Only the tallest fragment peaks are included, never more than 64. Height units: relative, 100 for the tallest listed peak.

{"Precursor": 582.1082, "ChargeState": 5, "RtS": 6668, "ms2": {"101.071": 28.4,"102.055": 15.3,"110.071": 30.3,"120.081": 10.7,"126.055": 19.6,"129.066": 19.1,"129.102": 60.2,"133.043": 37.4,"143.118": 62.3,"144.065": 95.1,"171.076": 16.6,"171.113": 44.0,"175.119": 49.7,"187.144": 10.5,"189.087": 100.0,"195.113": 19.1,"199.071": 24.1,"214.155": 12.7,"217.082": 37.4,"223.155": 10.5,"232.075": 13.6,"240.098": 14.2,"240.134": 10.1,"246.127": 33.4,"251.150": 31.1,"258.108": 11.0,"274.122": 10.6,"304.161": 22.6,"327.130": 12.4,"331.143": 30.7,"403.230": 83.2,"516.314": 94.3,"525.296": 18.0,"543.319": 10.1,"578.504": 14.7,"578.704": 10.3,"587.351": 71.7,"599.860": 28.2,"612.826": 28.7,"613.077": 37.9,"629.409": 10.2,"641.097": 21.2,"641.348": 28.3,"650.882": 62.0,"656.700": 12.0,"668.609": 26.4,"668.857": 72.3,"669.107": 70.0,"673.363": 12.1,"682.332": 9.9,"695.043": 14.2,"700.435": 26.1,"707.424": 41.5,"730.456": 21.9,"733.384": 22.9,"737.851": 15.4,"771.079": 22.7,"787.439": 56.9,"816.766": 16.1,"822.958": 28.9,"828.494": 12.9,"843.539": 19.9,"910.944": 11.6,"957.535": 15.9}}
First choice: DTQLHLDDALRGQEDLKEQLAIVER picked at isotope +1
ID confidence: 90%
Chemical formula: C123H205N37O44 | Cleavages seen: 16 of 24 | Species: Homo sapiens | Neutral mass: 2905.505 Da (M+1 peak)
Identified fragments: {"y1+ +R": 175.12, "y2+ +E": 304.16, "y3+ +V": 403.23, "y4+ +I": 516.31, "y5+ +A": 587.35, "y6+ +L": 700.44, "y7+ +Q": 828.49, "y8+ +E": 957.54, "y9++ +K": 543.32, "y10++ +L": 599.86, "y17+++": 656.70, "y18+++ +D": 695.04, "y19+++ +D": 733.38, "y20+++ +L": 771.08, "y21+++ +H": 816.77, "b2+ +DT": 217.08, "b16++": 910.94, "b2-H2O+": 199.07, "b3-H2O+": 327.13, "a2+": 189.09, "precursor-NH3^5": 578.50, "imm(Q)": 101.07, "imm(E)": 102.06, "imm(H)": 110.07, "precursor-NH3^5 isotope": 578.70}

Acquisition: Sample origin: Homo sapiens. Proteins were digested with trypsin. Precursors were fragmented using HCD.